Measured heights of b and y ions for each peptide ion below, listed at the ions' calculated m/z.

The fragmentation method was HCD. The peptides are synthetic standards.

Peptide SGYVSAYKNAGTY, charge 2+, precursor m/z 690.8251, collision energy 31
-----
308.124   100 b3
974.458   32 y9
182.081   26 y1
653.325   16 y6
816.389   15 y7
283.129   13 y2
887.426   10 y8
407.193   9 b4
1073.526   8 y10
525.230   4 y5
565.262   4 b6
145.061   3 b2
494.225   3 b5
1098.521   3 b11
340.150   2 y3
728.325   2 b7
970.463   2 b9
1041.500   2 b10
537.267   1 y10++
1199.569   1 b12
-----

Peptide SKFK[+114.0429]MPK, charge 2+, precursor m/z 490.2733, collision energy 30
-----
764.412   100 y5
244.166   44 y2
736.381   36 b5
216.134   30 b2
617.344   24 y4
375.206   21 y3
147.113   17 y1
446.757   13 y6++
363.203   10 b3
605.341   7 b4
368.694   3 b5++
382.710   2 y5++
417.221   2 b6++
833.434   2 b6
-----

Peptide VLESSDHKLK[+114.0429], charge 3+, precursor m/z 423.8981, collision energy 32
-----
464.746   100 y7++
529.267   80 y8++
261.156   70 y1
928.485   67 y7
585.809   65 y9++
502.335   58 y3
639.394   57 y4
213.160   45 b2
374.240   37 y2
841.453   33 y6
421.230   29 y6++
320.200   26 y4++
754.421   25 y5
377.714   14 y5++
1057.527   8 y8
-----

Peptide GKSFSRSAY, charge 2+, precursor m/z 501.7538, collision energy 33
-----
817.384   100 y7
186.124   29 b2
730.352   25 y6
583.283   15 y5
182.081   5 y1
273.156   5 b3
473.243   4 y8++
420.224   3 b4
411.217   2 b8++
496.251   2 y4
821.426   2 b8
-----

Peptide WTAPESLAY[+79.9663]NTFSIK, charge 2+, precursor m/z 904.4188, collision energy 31
-----
725.337   100 y12++
1023.455   85 y8
1449.666   69 y12
1223.571   63 y10
952.418   36 y7
760.855   30 y13++
1136.539   27 y9
147.113   23 y1
288.134   23 b2
347.229   22 y3
709.388   18 y6
260.197   13 y2
1352.613   12 y11
595.345   7 y5
1520.703   7 y13
494.297   5 y4
-----

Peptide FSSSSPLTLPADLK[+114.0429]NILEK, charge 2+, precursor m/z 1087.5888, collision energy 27
-----
1254.705   100 y10
839.991   29 y14++
1367.789   17 y11
1678.974   13 y14
1468.837   11 y12
920.472   10 b9
389.239   5 y3
883.507   5 y15++
971.588   5 y7
616.366   4 y5
807.388   4 b8
706.341   3 b7
858.504   3 y6
970.539   3 y17++
1086.615   3 y8
1157.652   3 y9
235.108   2 b2
276.155   2 y2
496.204   2 b5
502.324   2 y4
927.023   2 y16++
1014.536   2 b18++
322.140   1 b3
627.856   1 y10++
734.922   1 y12++
1014.055   1 y18++
1581.921   1 y13
-----

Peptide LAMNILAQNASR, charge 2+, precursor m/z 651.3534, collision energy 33
-----
759.411   100 y7
646.327   65 y6
986.538   26 y9
872.495   23 y8
185.128   21 b2
430.212   21 b4
575.290   20 y5
447.231   12 y4
543.296   11 b5
1117.578   11 y10
175.119   6 y1
316.169   4 b3
333.188   4 y3
1188.615   4 y11
969.519   2 b9
656.380   1 b6
855.476   1 b8
-----

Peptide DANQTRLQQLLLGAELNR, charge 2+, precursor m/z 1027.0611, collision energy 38
-----
969.548   100 y17++
175.119   91 y1
659.347   58 y6
1367.801   48 y12
402.246   47 y3
1254.716   41 y11
772.431   38 y7
885.515   36 y8
1126.658   33 y10
998.599   31 y9
528.265   26 b9++
1168.607   24 b10
1281.691   22 b11
301.114   21 b3
1055.523   21 b9
584.807   20 b10++
686.322   19 b6
187.071   17 b2
289.162   17 y2
927.464   17 b8
1651.876   16 b15
429.173   14 b4
531.289   12 y4
602.326   11 y5
799.406   10 b7
1451.797   10 b13
530.221   8 b5
877.008   7 y15++
1394.775   7 b12
641.349   6 b11++
1522.834   6 b14
762.454   5 y13++
1879.003   4 b17
-----

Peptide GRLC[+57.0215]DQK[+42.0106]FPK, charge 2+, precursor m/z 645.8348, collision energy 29
-----
244.166   100 y2
1047.504   67 b8
602.271   30 b5
900.436   30 b7
391.234   16 y3
450.721   16 b7++
689.398   12 y5
147.113   11 y1
730.330   8 b6
214.130   2 b2
487.245   2 b4
561.340   2 y4
804.425   2 y6
964.456   2 y7
1077.540   2 y8
524.256   1 b8++
539.273   1 y8++
-----

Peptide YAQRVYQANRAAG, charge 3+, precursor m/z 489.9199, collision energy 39
-----
652.845   100 y12++
559.295   53 y6
617.326   50 y11++
687.353   28 y7
850.417   25 y8
519.267   22 b4
949.485   22 y9
488.258   19 y5
618.336   19 b5
553.297   12 y10++
235.108   9 b2
147.076   6 y2
374.215   6 y4
781.399   6 b6
-----

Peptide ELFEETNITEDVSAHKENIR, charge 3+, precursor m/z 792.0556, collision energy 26
-----
863.940   100 y15++
928.461   89 y16++
992.982   76 y17++
1066.516   76 y18++
699.852   68 y12++
813.416   50 y14++
243.134   45 b2
756.394   34 y13++
390.202   11 b3
649.328   11 y11++
519.245   8 b4
954.512   8 y8
1398.697   8 y12
175.119   5 y1
477.759   5 y8++
527.294   5 y9++
531.289   5 y4
584.807   5 y10++
648.288   5 b5
659.383   5 y5
796.442   5 y6
1053.580   5 y9
1168.607   5 y10
1297.650   3 y11
-----